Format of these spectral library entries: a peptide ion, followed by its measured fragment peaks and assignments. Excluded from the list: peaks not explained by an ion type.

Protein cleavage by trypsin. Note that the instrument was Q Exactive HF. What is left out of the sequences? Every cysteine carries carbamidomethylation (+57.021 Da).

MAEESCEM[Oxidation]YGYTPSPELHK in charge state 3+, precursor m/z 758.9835
1. 157.097/14 = int PS-CO
2. 173.092/4 = int AE-CO
3. 175.090/47 = a2
4. 185.092/14 = int PS
5. 193.097/5 = int YG-CO
6. 201.086/11 = int AE
7. 203.084/30 = b2
8. 221.091/6 = int YG
9. 227.103/4 = int PE
10. 241.082/4 = int EE-H2O
11. 248.070/5 = int SC
12. 251.150/4 = int LH
13. 259.093/5 = int EE
14. 266.161/20 = y2-H2O
15. 283.109/4 = int M[Oxidation]Y-CO
16. 284.171/29 = y2
17. 304.130/3 = a3
18. 311.103/5 = int M[Oxidation]Y
19. 322.141/5 = int GYT
20. 330.129/4 = int AEE
21. 332.127/14 = b3
22. 340.185/4 = int PEL
23. 377.113/4 = int ESC
24. 397.255/11 = y3
25. 404.220/5 = y7++
26. 411.184/5 = int PSPE
27. 437.114/13 = int CEM[Oxidation]
28. 461.166/5 = b4
29. 477.243/3 = int PELH
30. 524.147/14 = int SCEM[Oxidation]
31. 524.268/9 = int PSPEL
32. 605.335/4 = y5-H2O
33. 623.350/54 = y5
34. 661.325/15 = int PSPELH
35. 710.381/15 = y6
36. 789.426/13 = y7-H2O
37. 807.434/100 = y7
38. 890.477/4 = y8-H2O
39. 908.484/26 = y8
40. 984.305/14 = b8
41. 1110.559/5 = y10-H2O
42. 1128.567/27 = y10
43. 1291.626/10 = y11
Posterior probability: 99%

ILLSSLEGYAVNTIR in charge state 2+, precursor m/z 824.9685
1. 136.076/23 = Y immonium
2. 171.113/5 = int AV
3. 173.128/13 = int LS-CO
4. 175.119/34 = y1
5. 183.112/20 = int LS-H2O
6. 199.180/76 = a2
7. 201.123/24 = int LS
8. 215.138/8 = int TI
9. 216.097/5 = int NT
10. 227.175/100 = b2
11. 235.107/5 = int YA
12. 243.133/10 = int LE
13. 270.144/31 = int LSS-H2O
14. 288.157/7 = int LSS
15. 288.202/6 = y2
16. 296.197/11 = int LLS-H2O
17. 314.207/7 = int LLS
18. 340.259/12 = b3
19. 389.250/5 = y3
20. 401.242/7 = int LLSS
21. 409.281/6 = b4-H2O
22. 421.169/8 = int EGYA
23. 486.266/5 = y4-NH3
24. 496.317/6 = b5-H2O
25. 503.295/15 = y4
26. 602.365/14 = y5
27. 673.399/31 = y6
28. 836.463/19 = y7
29. 893.482/91 = y8
30. 1004.520/8 = y9-H2O
31. 1005.508/4 = y9-NH3
32. 1022.525/72 = y9
33. 1135.607/31 = y10
34. 1222.641/34 = y11
35. 1292.647/5 = y12-NH3
36. 1309.674/62 = y12
37. 1422.755/29 = y13
Posterior probability: 99%

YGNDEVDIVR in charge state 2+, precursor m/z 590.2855
1. 84.045/6 = E-H2O immonium
2. 86.097/36 = L/I immonium
3. 87.056/8 = N immonium
4. 88.040/3 = D immonium
5. 102.055/6 = E immonium
6. 136.075/100 = Y immonium
7. 158.092/4 = y1-NH3
8. 175.119/24 = y1
9. 185.165/5 = int IV-CO
10. 193.097/7 = a2
11. 201.123/7 = int EV-CO
12. 202.083/3 = int ND-CO
13. 213.160/2 = int IV
14. 221.092/12 = b2
15. 229.117/4 = int EV
16. 230.077/8 = int ND
17. 257.160/2 = y2-NH3
18. 274.187/5 = y2
19. 287.100/2 = int GND
20. 335.137/3 = b3
21. 359.120/2 = int NDE
22. 387.270/15 = y3
23. 502.298/16 = y4
24. 601.366/16 = y5
25. 712.402/4 = y6-H2O
26. 730.410/14 = y6
27. 845.432/12 = y7
28. 942.463/2 = y8-NH3
29. 959.480/6 = y8
30. 999.474/5 = y9-NH3
31. 1016.497/14 = y9
Posterior probability: 99%

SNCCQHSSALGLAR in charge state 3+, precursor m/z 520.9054
1. 110.072/49 = H immonium
2. 133.043/23 = C(cam) immonium
3. 158.092/14 = y1-NH3
4. 174.087/6 = a2
5. 175.119/59 = y1
6. 184.071/5 = b2-H2O
7. 185.056/24 = b2-NH3
8. 202.082/37 = b2
9. 229.130/6 = y2-NH3
10. 246.155/19 = y2
11. 359.239/6 = y3
12. 362.111/5 = b3
13. 399.234/5 = y4-NH3
14. 416.261/100 = y4
15. 447.253/5 = y9-H2O++
16. 449.128/4 = int CCQ
17. 456.255/13 = y9++
18. 511.279/8 = y10-H2O++
19. 529.350/34 = y5
20. 591.781/5 = y11-NH3++
21. 600.386/29 = y6
22. 671.802/5 = y12-NH3++
23. 672.305/7 = y12-NH3++ 13C
24. 680.317/21 = y12++
25. 687.414/37 = y7
26. 774.446/62 = y8
27. 911.508/38 = y9
28. 1039.554/6 = y10
Posterior probability: 99%

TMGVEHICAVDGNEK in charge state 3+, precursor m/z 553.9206
1. 129.102/60 = y1-H2O
2. 130.086/28 = y1-NH3
3. 133.043/9 = C(cam) immonium
4. 147.113/43 = y1
5. 205.100/100 = a2
6. 233.095/18 = b2
7. 258.145/18 = y2-H2O
8. 276.155/11 = y2
9. 380.191/8 = int EHI
10. 390.201/9 = y3
11. 423.198/35 = int GVEH
12. 447.220/38 = y4
13. 562.245/23 = y5
14. 571.767/22 = y10++
15. 661.312/10 = y6
16. 714.333/19 = y13++
17. 732.353/18 = y7
18. 875.347/8 = y8-NH3
19. 892.379/41 = y8
20. 981.426/6 = b9-H2O
21. 1005.464/21 = y9
Posterior probability: 99%